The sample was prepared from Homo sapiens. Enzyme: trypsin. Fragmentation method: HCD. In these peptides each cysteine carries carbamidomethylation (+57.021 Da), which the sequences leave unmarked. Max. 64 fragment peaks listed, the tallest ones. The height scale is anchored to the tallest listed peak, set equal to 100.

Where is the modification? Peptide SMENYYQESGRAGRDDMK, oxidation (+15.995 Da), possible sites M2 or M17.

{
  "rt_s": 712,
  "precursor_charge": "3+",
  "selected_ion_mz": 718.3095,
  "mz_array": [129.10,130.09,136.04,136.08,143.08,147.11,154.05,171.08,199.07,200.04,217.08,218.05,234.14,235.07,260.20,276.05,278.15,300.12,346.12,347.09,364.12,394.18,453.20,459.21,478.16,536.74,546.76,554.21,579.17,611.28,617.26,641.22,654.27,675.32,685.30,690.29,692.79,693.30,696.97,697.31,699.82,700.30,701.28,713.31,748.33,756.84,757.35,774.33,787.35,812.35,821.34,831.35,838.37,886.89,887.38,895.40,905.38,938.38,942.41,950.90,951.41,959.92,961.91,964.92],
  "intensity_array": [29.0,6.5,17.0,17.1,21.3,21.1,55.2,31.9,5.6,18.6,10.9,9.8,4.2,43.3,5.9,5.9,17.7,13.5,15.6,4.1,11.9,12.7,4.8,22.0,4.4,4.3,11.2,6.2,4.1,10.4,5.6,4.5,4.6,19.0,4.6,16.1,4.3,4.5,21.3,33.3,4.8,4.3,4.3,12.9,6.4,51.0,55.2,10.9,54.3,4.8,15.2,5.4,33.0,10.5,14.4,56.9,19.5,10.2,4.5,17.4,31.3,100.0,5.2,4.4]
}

On the basis of y13++ at 756.84, y15++ at 895.40 and y16++ at 959.92, the site that fits is M2, not M17. Modified at M2: SM(+15.99)ENYYQESGRAGRDDMK.

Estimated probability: 99%
Peak identities:
mz,ion
959.92,y16++
895.40,y15++
757.35,y13++ isotope
756.84,y13++
235.07,b2+
697.31,parent-CH4SO+++ isotope
838.37,y14++
171.08,b2-CH4SO+
951.41,y16-NH3++
129.10,y1-H2O+
696.97,parent-CH4SO+++
147.11,y1+
675.32,y12++
278.15,y2+
950.90,y16-H2O++
136.08,immonium Y
887.38,y15-NH3++ isotope
300.12,b3-CH4SO+
364.12,b3+
546.76,y10++
217.08,ES internal
886.89,y15-NH3++
611.28,y11++
938.38,b16++
130.09,y1-NH3+
748.33,y13-NH3++
199.07,ES-H2O internal
641.22,b5+
478.16,b4+